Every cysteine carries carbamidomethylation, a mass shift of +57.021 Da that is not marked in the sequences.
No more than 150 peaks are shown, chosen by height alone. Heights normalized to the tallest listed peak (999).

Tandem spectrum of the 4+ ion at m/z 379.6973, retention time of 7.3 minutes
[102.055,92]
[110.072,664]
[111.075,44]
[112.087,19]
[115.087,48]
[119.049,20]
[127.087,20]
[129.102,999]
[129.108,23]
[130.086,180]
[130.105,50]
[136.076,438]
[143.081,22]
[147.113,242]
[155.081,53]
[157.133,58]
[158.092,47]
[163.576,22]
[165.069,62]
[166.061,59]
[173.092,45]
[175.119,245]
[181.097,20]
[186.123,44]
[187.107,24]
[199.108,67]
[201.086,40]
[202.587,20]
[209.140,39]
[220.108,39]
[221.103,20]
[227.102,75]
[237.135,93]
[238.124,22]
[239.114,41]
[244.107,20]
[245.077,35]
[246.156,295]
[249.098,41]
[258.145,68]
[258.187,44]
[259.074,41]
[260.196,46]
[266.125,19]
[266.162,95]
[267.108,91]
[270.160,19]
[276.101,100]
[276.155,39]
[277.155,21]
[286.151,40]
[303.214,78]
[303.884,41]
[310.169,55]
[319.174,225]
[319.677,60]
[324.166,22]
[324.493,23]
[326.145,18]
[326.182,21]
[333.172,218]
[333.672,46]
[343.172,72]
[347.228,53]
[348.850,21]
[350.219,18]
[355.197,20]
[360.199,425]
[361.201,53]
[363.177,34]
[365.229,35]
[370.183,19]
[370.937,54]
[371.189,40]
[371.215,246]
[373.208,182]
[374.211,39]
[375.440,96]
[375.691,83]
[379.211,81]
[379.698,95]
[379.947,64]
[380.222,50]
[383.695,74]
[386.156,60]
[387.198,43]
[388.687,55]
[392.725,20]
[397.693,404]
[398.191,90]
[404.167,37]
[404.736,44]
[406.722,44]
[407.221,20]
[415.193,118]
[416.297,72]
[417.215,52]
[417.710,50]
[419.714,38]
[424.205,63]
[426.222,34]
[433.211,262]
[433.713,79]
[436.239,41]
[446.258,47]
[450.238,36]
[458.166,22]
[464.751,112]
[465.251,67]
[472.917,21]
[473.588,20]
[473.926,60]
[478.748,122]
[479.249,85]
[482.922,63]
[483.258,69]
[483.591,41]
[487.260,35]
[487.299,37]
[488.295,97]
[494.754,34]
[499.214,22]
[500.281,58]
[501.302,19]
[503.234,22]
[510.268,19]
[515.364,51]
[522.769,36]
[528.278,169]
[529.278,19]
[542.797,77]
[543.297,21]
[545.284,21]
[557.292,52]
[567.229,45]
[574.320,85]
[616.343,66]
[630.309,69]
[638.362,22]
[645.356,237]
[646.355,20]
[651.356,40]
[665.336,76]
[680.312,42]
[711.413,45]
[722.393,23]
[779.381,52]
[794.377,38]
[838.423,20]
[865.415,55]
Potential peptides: {"ERELHEAYKNAR": "secure, 99%"}
PTMs: none; Theoretical neutral mass: 1514.7590 Da; Precursor error: +0.7 ppm; Bond coverage: 10 of 11; Protein match: LIM and calponin homology domains-containing protein 1 (LIMCH1, Q9UPQ0); Observed mass: 1514.760 Da; Stretches of unproven order: E1-R2
Peaks accounted for:
- imm. H, 110.072
- imm. Y, 136.076
- y3, 360.199
- b6++, 397.693
- y2, 246.156
- b7++, 433.211
- y1, 175.119
- b5++, 333.172
- b4, 528.278
- b3, 415.193
- y4, 488.295
- parent-NH3++++, 375.440
- parent++++, 379.698
- a1, 102.055
- int(HE), 267.108
- b6++ isotope, 398.191
- parent-NH3++++ isotope, 375.691
- b7++ isotope, 433.713
- b5, 665.336
- y3-NH3, 343.172
- parent++++ isotope, 379.947
- a4, 500.281
- b7, 865.415
- b6-H2O++, 388.687
- y3 isotope, 361.201
- y7-H2O++, 417.215
- y7-NH3++, 417.710
- y1-NH3, 158.092
- b5++ isotope, 333.672
- int(EA-CO), 173.092
- imm. H isotope, 111.075
- a3, 387.198
- int(HE-H2O), 249.098
- int(HE-CO), 239.114
- int(EA), 201.086
- y5, 651.356
- b2, 286.151
- b6, 794.377
- y7++, 426.222
- y8++, 494.754
- y6, 722.393
- b5-H2O++, 324.166
- y5++, 326.182
- imm. R-NH3, 112.087
- b4-H2O, 510.268
- b4 isotope, 529.278

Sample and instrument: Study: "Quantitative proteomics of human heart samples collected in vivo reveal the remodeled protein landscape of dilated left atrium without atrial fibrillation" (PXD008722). Taxon: Homo sapiens. Sample conditions: material: right atrium biopsy; clinical group: mitral valve regurgitation; fraction: 8. Proteolysis: trypsin. Fragmentation by HCD; spectra measured on Q Exactive.